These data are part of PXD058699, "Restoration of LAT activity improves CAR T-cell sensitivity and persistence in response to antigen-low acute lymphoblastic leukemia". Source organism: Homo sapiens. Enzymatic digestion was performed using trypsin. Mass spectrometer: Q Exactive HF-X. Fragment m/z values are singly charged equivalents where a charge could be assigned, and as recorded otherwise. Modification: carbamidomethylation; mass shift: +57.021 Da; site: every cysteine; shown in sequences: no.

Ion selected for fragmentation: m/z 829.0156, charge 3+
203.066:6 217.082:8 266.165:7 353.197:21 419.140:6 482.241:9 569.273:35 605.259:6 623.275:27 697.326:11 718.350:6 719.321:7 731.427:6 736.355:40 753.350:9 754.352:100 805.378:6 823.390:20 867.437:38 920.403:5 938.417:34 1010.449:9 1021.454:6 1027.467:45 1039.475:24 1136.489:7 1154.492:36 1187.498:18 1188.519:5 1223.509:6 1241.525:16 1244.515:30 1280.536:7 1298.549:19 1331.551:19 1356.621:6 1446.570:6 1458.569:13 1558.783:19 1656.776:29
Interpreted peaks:
m/z 266.165: y2
m/z 353.197: y3
m/z 482.241: y4
m/z 569.273: y5
m/z 697.326: y6
m/z 754.352: y7
m/z 867.437: y8
m/z 1027.467: y9
m/z 1187.498: y10
m/z 1244.515: y11
m/z 1331.551: y12
m/z 1446.570: y13
m/z 623.275: b5
m/z 736.355: b6
m/z 823.390: b7
m/z 938.417: b8
m/z 1154.492: b10
m/z 1241.525: b11
m/z 1298.549: b12
m/z 1458.569: b13
m/z 1010.449: y9-NH3
m/z 605.259: b5-H2O
m/z 718.350: b6-H2O
m/z 805.378: b7-H2O
m/z 920.403: b8-H2O
m/z 1021.454: b9-H2O
m/z 1136.489: b10-H2O
m/z 1223.509: b11-H2O
m/z 1280.536: b12-H2O
m/z 203.066: DS internal
m/z 217.082: SE internal
m/z 419.140: SDTD internal
ID: ER[Label:13C(6)]DSELSDTDSGCCLGQSESDK[Label:2H(4)]
Posterior probability: 0.99
PTMs: a heavy SILAC label on R2 and a SILAC label on K22 | Formula: C87[13C]6H147[2H]4N29O46S2 | Monoisotopic mass: 2484.0262 Da | Error: -0.5 ppm | Cleavages seen: 16 of 21 | Species: Homo sapiens | Measured neutral mass: 2484.025 Da